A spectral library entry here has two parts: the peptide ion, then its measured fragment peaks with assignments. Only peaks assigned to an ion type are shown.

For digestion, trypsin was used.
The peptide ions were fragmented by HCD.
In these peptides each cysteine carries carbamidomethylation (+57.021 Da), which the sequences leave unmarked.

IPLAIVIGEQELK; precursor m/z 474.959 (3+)
101.0716 344 Imm-Q
102.0555 418 Imm-E
129.1026 595 y1-H2O
130.0866 447 y1-NH3
147.1130 682 y1
183.1495 395 a2
211.1444 475 b2
260.1973 174 y2
282.1816 801 PLA internal
315.1303 211 GEQ internal
367.2704 441 a4
395.2662 999 b4
444.1736 232 GEQE internal
494.3352 380 PLAIV internal
508.3493 462 b5
607.4152 286 b6
703.3613 943 y6
816.4438 287 y7
Estimated confidence: 0.98

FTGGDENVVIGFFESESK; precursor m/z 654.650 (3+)
147.1131 374 y1
234.1454 237 y2
249.1244 353 b2
450.2207 326 y4
579.2663 303 y5
726.3305 391 y6
820.3495 440 b8
873.4045 231 y7
930.4211 999 y8
1043.5066 522 y9
Estimated confidence: 0.90